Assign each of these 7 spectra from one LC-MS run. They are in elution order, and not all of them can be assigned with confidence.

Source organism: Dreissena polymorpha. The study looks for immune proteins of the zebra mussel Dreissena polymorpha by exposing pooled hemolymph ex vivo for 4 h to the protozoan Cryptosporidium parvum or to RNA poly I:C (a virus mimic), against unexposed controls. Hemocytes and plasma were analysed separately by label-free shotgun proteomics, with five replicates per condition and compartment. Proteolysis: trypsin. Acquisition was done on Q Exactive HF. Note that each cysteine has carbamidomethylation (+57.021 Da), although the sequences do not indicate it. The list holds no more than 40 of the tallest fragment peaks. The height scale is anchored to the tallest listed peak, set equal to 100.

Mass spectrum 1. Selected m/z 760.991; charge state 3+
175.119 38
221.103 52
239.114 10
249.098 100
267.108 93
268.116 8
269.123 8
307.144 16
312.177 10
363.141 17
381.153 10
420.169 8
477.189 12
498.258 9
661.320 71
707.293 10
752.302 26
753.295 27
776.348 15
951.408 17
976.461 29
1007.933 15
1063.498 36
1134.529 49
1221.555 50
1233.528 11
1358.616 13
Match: EHNGGPNGCHSASTVDYWHR
Assignment confidence: 99%
Order not shown by the fragments: E1-H2, G4-C9, T14-V15
Assigned peaks: {"b2-H2O": 249.098, "b2": 267.108, "y4": 661.320, "y10": 1221.555, "y9": 1134.529, "y1": 175.119, "y8": 1063.498, "y7": 976.461, "b3-H2O": 363.141, "y5": 776.348, "y18^2": 1007.933, "y11": 1358.616, "b5-H2O": 477.189, "y2": 312.177, "b3": 381.153, "a2": 239.114, "y3": 498.258, "int(GPN)": 269.123}

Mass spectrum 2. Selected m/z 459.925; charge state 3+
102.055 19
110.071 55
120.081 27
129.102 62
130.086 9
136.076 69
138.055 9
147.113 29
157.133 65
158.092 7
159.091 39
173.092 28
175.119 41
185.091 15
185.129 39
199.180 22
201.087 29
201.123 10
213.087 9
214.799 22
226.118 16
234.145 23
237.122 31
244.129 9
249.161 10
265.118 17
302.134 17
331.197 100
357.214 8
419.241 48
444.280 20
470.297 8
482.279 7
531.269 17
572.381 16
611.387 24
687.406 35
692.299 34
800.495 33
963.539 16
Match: LAETYIDKLPSK
Assignment confidence: 99%
Order not shown by the fragments: L1-A2, E3-T4
Assigned peaks: {"y3": 331.197, "immonium Y": 136.076, "a2": 157.133, "y1-H2O": 129.102, "b2": 185.129, "y6": 687.406, "y7": 800.495, "int(TY-CO)": 237.122, "y1": 147.113, "int(AE)": 201.087, "int(AE-CO)": 173.092, "y2": 234.145, "y4": 444.280, "immonium E": 102.055, "int(AET)": 302.134, "int(TY)": 265.118, "y5": 572.381, "y8": 963.539, "int(PS)": 185.091, "y1-NH3": 130.086, "int(DK)": 244.129, "int(IDKL)": 470.297, "int(IDK)": 357.214, "y8^2": 482.279}

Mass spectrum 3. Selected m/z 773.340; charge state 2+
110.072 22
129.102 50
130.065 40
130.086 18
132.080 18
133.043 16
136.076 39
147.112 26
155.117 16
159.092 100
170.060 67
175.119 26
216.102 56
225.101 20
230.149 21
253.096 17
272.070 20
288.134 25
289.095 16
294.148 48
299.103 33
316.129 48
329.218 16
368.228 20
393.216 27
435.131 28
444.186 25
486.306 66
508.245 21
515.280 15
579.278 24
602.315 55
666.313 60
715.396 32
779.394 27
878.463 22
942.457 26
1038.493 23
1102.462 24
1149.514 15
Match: WEQCYLSADVM(ox)K
Assignment confidence: 99%
Order not shown by the fragments: W1-E2
Assigned peaks: {"immonium W": 159.092, "y6": 666.313, "y6-CH4SO": 602.315, "y1-H2O": 129.102, "b2": 316.129, "y2": 294.148, "immonium Y": 136.076, "y7-CH4SO": 715.396, "y3": 393.216, "y7": 779.394, "y1": 147.112, "y8": 942.457, "b3": 444.186, "a2": 288.134, "y5": 579.278, "y9-CH4SO": 1038.493, "y8-CH4SO": 878.463, "y4": 508.245, "y2-CH4SO": 230.149, "y1-NH3": 130.086, "y3-CH4SO": 329.218, "immonium C(cam)": 133.043, "int(QC)": 289.095, "y5-CH4SO": 515.280}

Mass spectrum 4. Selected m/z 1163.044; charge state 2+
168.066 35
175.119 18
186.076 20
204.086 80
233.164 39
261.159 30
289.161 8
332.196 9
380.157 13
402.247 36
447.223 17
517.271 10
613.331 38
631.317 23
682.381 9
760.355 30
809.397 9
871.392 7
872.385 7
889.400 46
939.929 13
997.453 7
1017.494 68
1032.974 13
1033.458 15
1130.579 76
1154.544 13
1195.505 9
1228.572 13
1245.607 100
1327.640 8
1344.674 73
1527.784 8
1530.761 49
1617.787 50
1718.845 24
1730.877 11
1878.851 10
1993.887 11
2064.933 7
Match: FLADCTSWVDIKEENDLNR
Assignment confidence: 99%
Order not shown by the fragments: F1-L2
Assigned peaks: {"y10": 1245.607, "y9": 1130.579, "y11": 1344.674, "y8": 1017.494, "y13": 1617.787, "y12": 1530.761, "y7": 889.400, "a2": 233.164, "y3": 402.247, "b2": 261.159, "y6": 760.355, "y14": 1718.845, "y5": 631.317, "y1": 175.119, "b4": 447.223, "y17^2": 1032.974, "y15^2": 939.929, "y10-NH3": 1228.572, "precursor-NH3^2": 1154.544, "y16": 1993.887, "y4": 517.271, "y15": 1878.851, "b3": 332.196, "y13^2": 809.397, "b10": 1195.505, "y2": 289.161, "y11-NH3": 1327.640, "y16^2": 997.453, "y7-NH3": 872.385, "y7-H2O": 871.392, "y17": 2064.933}

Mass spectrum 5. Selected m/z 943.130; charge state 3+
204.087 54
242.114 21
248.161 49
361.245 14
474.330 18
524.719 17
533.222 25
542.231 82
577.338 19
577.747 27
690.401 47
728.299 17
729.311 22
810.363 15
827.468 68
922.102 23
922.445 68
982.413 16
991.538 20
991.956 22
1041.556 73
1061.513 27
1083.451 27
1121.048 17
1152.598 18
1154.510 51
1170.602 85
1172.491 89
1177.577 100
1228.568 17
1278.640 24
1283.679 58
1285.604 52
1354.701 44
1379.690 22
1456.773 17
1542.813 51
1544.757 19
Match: EFQHGEGGTGTAISTALEDVHTDILTK
Assignment confidence: 99%
Order not shown by the fragments: E1-H4, G5-E6, G7-A12, S14-T15, D19-V20, T22-D23, T26-K27
Assigned peaks: {"b12": 1172.491, "y10": 1170.602, "b4": 542.231, "y9": 1041.556, "y7": 827.468, "y11": 1283.679, "b13": 1285.604, "y14": 1542.813, "y2": 248.161, "y6": 690.401, "y12": 1354.701, "b12-H2O^2": 577.747, "b11-H2O": 1083.451, "b20-H2O^2": 991.956, "y10-H2O": 1152.598, "y4": 474.330, "b6": 728.299, "b10-H2O": 982.413, "y3": 361.245}

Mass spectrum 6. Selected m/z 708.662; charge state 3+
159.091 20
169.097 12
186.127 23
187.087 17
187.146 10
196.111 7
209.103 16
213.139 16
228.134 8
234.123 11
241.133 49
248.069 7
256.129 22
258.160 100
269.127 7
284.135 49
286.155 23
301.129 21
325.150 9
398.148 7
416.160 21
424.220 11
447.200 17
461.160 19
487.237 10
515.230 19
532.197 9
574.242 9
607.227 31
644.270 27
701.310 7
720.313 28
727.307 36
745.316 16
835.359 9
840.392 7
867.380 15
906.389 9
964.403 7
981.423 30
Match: WVPASCVETINFLCYHAG
Assignment confidence: 45%
Other contenders: WVPASCVETLNFLCYHAG (45%)
Assigned peaks (top candidate): {"a2": 258.160, "y3": 284.135, "y5": 607.227, "y8": 981.423, "y6": 720.313, "int(PASCVE)": 644.270, "b2": 286.155, "int(PAS)": 256.129, "int(YH)": 301.129, "int(PASC)": 416.160, "immonium W": 159.091, "int(CYH)": 461.160, "int(PASCV)": 515.230, "y4": 447.200, "int(HA)": 209.103, "y7": 867.380, "int(PA)": 169.097, "int(LCYH)": 574.242, "int(CYHA)": 532.197, "int(IN)": 228.134, "y8-NH3": 964.403, "b6": 701.310, "int(SC)": 248.069}

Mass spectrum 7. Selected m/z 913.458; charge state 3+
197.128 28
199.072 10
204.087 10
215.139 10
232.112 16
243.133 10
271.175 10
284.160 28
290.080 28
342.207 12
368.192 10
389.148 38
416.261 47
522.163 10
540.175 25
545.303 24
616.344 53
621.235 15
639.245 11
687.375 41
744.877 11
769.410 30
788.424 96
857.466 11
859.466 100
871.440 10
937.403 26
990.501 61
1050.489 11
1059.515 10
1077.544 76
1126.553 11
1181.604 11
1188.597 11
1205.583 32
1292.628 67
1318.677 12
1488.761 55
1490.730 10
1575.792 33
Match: SYCEVLGGALLSPVSQSMATAAEGALR
Assignment confidence: 99%
Order not shown by the fragments: S1-E4, L6-A9, P13-V14, G24-R27
Assigned peaks: {"y9": 859.466, "y8": 788.424, "y11": 1077.544, "y13": 1292.628, "y10": 990.501, "y15": 1488.761, "y6": 616.344, "y4": 416.261, "y7": 687.375, "int(CEV)": 389.148, "y16": 1575.792, "y12": 1205.583, "int(CE)": 290.080, "int(SPV)": 284.160, "int(PV)": 197.128, "b9": 937.403, "b4": 540.175, "y5": 545.303, "b5-H2O": 621.235, "y3-NH3": 342.207, "y15^2": 744.877, "b5": 639.245, "b10": 1050.489, "y11-H2O": 1059.515, "y2-NH3": 271.175, "b4-H2O": 522.163}